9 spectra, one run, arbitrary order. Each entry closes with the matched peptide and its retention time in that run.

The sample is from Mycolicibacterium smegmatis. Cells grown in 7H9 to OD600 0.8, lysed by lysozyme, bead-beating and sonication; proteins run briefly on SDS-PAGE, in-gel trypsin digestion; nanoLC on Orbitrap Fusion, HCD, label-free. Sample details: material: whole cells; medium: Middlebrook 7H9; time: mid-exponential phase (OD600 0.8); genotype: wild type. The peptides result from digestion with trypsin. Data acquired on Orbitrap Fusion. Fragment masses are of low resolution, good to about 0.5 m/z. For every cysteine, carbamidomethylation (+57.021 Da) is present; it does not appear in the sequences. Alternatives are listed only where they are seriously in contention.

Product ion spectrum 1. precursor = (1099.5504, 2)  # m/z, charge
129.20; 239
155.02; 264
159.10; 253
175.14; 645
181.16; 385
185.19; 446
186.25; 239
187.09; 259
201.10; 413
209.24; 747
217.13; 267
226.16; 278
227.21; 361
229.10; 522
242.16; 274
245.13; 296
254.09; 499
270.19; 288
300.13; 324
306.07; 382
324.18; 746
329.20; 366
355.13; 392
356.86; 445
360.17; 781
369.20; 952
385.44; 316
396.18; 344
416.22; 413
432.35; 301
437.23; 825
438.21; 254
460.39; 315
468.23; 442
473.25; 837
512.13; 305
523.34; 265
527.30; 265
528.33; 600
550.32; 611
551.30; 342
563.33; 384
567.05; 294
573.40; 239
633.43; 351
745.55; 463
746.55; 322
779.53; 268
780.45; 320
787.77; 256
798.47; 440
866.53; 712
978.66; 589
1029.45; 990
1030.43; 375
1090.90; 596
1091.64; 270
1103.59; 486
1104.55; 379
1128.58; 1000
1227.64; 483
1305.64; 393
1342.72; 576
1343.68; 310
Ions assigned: 175.14 = y1, 181.16 = a2, 209.24 = b2, 324.18 = b3, 437.23 = b4, 438.21 = b4 isotope, 460.39 = y4, 550.32 = b5, 573.40 = y5, 633.43 = b6-H2O, 745.55 = y7, 780.45 = b7, 1090.90 = p-H2O^2, 1103.59 = y11, 1104.55 = y11 isotope, 1305.64 = y13
Suggested sequence: HADLLTELSDGEGDTALALTR
Probability: 0.99
RT: 91.5 min

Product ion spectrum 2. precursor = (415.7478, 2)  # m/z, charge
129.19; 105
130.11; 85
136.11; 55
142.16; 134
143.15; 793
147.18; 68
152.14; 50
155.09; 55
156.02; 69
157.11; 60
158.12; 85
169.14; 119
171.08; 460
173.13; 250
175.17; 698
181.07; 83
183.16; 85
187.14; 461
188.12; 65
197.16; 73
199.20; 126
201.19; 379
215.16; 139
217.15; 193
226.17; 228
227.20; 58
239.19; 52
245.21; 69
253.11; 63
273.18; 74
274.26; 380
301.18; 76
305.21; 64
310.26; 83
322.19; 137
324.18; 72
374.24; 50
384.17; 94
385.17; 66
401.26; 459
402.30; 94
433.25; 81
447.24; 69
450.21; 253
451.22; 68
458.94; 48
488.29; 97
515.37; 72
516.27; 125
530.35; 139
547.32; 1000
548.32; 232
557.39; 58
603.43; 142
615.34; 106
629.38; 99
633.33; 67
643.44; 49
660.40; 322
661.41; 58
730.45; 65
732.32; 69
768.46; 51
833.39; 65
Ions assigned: 143.15 = a2, 158.12 = y1-NH3, 171.08 = b2, 175.17 = y1, 274.26 = y4^2, 305.21 = y2-NH3, 322.19 = y2, 433.25 = y3-NH3, 450.21 = y3, 451.22 = y3 isotope, 547.32 = y4, 548.32 = y4 isotope, 643.44 = y5-NH3, 660.40 = y5, 661.41 = y5 isotope
Suggested sequence: AVLPQFR
Probability: 0.99
RT: 44.8 min

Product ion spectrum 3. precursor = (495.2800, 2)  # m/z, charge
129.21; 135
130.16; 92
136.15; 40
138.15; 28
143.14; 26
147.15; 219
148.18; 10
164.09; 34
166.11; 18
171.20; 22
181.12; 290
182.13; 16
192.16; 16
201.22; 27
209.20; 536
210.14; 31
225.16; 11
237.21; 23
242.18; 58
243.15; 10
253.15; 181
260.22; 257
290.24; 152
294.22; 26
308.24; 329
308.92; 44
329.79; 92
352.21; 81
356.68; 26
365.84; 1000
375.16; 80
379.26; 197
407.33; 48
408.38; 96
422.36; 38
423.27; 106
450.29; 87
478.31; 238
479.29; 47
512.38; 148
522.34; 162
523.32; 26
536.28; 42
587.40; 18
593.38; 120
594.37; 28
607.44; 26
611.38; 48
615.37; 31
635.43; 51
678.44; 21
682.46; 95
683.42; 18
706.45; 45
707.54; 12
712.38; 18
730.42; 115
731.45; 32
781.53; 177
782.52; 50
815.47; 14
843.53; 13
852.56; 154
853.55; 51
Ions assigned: 129.21 = y1-H2O, 147.15 = y1, 181.12 = a2, 209.20 = b2, 242.18 = y2-H2O, 260.22 = y2, 290.24 = b3-H2O, 308.24 = b3, 365.84 = b7^2, 375.16 = y3, 379.26 = b4, 478.31 = b5, 479.29 = b5 isotope, 512.38 = y4, 593.38 = y5-H2O, 611.38 = y5, 615.37 = b6, 682.46 = y6, 683.42 = y6 isotope, 712.38 = b7-H2O, 730.42 = b7, 731.45 = b7 isotope, 781.53 = y7, 782.52 = y7 isotope, 843.53 = b8, 852.56 = y8, 853.55 = y8 isotope
Suggested sequence: HAVAVHDIK
Probability: 0.99
RT: 19.9 min

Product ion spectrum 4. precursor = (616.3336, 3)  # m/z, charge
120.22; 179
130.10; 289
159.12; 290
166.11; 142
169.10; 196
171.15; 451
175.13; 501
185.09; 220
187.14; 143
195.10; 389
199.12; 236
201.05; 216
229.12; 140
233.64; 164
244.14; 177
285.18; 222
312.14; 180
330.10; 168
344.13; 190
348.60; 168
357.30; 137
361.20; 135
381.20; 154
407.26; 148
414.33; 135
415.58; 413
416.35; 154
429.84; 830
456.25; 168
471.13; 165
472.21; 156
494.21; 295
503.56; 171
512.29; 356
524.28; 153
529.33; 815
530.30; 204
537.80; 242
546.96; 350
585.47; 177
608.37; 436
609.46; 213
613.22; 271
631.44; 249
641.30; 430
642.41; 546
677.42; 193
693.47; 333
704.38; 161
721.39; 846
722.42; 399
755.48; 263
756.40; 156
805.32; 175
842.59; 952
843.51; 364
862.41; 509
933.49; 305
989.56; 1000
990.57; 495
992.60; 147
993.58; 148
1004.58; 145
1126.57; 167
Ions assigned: 120.22 = immonium F, 159.12 = immonium W, 175.13 = y1, 195.10 = b2, 361.20 = y2, 381.20 = b3, 414.33 = y3-H2O or y10^3, 429.84 = b7^2, 494.21 = b4, 503.56 = b8^2, 512.29 = y4-NH3, 529.33 = y4, 530.30 = y4 isotope, 537.80 = b9-H2O^2, 546.96 = b9^2, 608.37 = b5, 609.46 = b5 isotope, 642.41 = y5, 677.42 = y11^2, 704.38 = b6-NH3, 721.39 = b6, 722.42 = b6 isotope, 755.48 = y6, 756.40 = y6 isotope, 842.59 = y7, 843.51 = y7 isotope, 989.56 = y8, 990.57 = y8 isotope, 1126.57 = y9
Suggested sequence: HGWINLHFSLLPAWR
Probability: 0.99
RT: 93.6 min

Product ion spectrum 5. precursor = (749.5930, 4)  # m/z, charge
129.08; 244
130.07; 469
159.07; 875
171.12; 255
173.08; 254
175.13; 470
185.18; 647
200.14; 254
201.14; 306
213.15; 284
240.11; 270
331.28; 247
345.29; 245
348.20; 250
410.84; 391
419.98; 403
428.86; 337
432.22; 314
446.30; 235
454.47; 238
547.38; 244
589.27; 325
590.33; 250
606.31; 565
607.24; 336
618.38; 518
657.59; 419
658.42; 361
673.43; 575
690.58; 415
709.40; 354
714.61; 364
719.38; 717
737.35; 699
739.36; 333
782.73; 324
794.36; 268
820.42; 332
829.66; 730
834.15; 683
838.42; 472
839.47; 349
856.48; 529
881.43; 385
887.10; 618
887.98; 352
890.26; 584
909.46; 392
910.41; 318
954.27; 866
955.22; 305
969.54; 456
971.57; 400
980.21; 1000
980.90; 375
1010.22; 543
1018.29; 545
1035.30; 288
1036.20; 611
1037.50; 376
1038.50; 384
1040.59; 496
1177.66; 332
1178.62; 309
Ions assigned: 159.07 = immonium W, 175.13 = y1, 446.30 = b9-H2O^2, 547.38 = y5, 606.31 = b6, 618.38 = y6, 714.61 = y13^2, 719.38 = y7, 737.35 = b7, 820.42 = b8-H2O or y15-H2O^2, 829.66 = y15^2, 838.42 = b8, 856.48 = y8, 887.10 = y16^2, 909.46 = b9, 969.54 = y9, 980.21 = y17^2, 1035.30 = y18-H2O^2, 1037.50 = b10, 1040.59 = y10, 1177.66 = y11, 1178.62 = y11 isotope
Suggested sequence: DRGGYGMTAQWDDDIHHAIHTAVSGER
Probability: 0.99
RT: 66.0 min

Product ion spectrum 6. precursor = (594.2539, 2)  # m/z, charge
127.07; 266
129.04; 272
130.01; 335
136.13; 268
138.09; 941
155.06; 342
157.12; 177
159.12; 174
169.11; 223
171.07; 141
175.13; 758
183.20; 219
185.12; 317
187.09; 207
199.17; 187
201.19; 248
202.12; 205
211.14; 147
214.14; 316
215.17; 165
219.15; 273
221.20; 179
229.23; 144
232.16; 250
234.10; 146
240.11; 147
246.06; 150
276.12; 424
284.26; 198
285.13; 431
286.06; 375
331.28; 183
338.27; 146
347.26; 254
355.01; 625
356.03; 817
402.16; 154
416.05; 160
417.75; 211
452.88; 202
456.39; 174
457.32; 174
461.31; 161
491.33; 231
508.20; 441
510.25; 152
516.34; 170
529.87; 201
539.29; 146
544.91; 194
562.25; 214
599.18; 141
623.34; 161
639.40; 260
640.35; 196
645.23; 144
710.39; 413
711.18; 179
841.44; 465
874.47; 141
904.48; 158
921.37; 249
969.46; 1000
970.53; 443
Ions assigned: 157.12 = y1-H2O, 175.13 = y1, 201.19 = b2-H2O, 219.15 = b2, 276.12 = b3, 347.26 = b4, 356.03 = y6^2, 491.33 = y4-NH3, 508.20 = y4, 639.40 = y5, 710.39 = y6, 841.44 = y7, 969.46 = y9, 970.53 = y9 isotope
Suggested sequence: AM[+15.9949]GAMAMFGER
Probability: 0.99
RT: 49.3 min

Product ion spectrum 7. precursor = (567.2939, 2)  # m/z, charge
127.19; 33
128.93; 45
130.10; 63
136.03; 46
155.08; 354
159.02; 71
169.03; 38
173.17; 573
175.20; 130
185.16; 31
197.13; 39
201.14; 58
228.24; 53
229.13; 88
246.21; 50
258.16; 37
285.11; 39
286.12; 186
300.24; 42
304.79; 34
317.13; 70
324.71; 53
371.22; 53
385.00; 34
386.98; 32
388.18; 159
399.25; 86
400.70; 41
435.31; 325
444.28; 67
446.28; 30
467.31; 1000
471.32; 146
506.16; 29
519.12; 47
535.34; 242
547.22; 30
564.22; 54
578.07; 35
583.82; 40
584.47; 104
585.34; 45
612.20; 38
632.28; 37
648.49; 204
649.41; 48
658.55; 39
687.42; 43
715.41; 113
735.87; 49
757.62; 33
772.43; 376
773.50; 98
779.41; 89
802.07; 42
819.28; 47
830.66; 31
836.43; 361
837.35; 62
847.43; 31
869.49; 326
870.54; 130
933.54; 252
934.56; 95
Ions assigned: 173.17 = a2, 175.20 = y1, 201.14 = b2, 228.24 = y2-H2O, 229.13 = y2-NH3, 246.21 = y2, 300.24 = y3-NH3, 317.13 = y3, 324.71 = y6^2, 371.22 = y4-NH3, 388.18 = y4, 467.31 = y9^2, 535.34 = y5, 648.49 = y6, 649.41 = y6 isotope, 779.41 = y7, 836.43 = y8, 837.35 = y8 isotope, 933.54 = y9, 934.56 = y9 isotope
Suggested sequence: SIPGMLM[+15.9949]AAAR
Probability: 0.98
RT: 55.5 min

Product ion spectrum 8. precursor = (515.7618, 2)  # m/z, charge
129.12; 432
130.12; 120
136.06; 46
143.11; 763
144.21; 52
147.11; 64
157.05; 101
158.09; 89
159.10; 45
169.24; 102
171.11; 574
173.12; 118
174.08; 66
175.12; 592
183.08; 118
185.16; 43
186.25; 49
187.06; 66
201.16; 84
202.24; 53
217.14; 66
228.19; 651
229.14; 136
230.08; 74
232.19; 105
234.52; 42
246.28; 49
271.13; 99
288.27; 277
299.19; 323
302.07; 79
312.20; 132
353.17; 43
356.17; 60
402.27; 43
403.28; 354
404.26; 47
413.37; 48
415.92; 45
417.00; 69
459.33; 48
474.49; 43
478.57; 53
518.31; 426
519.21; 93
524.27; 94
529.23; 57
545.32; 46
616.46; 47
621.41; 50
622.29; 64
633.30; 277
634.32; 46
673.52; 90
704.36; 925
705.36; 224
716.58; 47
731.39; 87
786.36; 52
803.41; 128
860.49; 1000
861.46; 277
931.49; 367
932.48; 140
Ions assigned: 143.11 = a2, 171.11 = b2, 175.12 = y1, 228.19 = b3, 402.27 = y7^2, 403.28 = y3, 404.26 = y3 isotope, 518.31 = y4, 519.21 = y4 isotope, 633.30 = y5, 634.32 = y5 isotope, 704.36 = y6, 705.36 = y6 isotope, 786.36 = y7-NH3, 803.41 = y7, 860.49 = y8, 861.46 = y8 isotope, 931.49 = y9, 932.48 = y9 isotope
Suggested sequence: VAGVADDLDR
Probability: 0.99
RT: 33.2 min

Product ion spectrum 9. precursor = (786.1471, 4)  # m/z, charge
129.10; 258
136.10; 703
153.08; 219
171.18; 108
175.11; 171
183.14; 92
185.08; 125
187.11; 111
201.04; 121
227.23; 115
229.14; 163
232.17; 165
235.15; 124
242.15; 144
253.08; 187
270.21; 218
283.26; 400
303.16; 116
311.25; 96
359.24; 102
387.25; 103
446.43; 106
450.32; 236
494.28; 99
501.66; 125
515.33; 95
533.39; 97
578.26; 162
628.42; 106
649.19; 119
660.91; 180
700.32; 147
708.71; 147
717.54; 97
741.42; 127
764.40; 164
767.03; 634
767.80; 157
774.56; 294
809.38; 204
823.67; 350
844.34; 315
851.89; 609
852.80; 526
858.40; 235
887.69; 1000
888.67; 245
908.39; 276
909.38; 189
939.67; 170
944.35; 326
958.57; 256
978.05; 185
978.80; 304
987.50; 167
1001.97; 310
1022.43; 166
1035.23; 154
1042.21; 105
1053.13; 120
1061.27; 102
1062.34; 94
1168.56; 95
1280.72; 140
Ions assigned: 175.11 = y1, 232.17 = y2, 242.15 = a2, 270.21 = b2, 450.32 = y4, 578.26 = y5, 628.42 = y12^2, 649.19 = y6, 764.40 = y7, 767.03 = b14^2, 823.67 = b15^2, 851.89 = b16^2, 887.69 = b17^2, 908.39 = y9, 909.38 = y9 isotope, 939.67 = b9, 944.35 = b18^2, 987.50 = b19^2, 1061.27 = b20^2, 1168.56 = y11, 1280.72 = b12
Suggested sequence: IRPSTIAAEDLLHDIGAISM[+15.9949]IGSDAQAM[+15.9949]GR
Probability: 0.99
RT: 101.9 min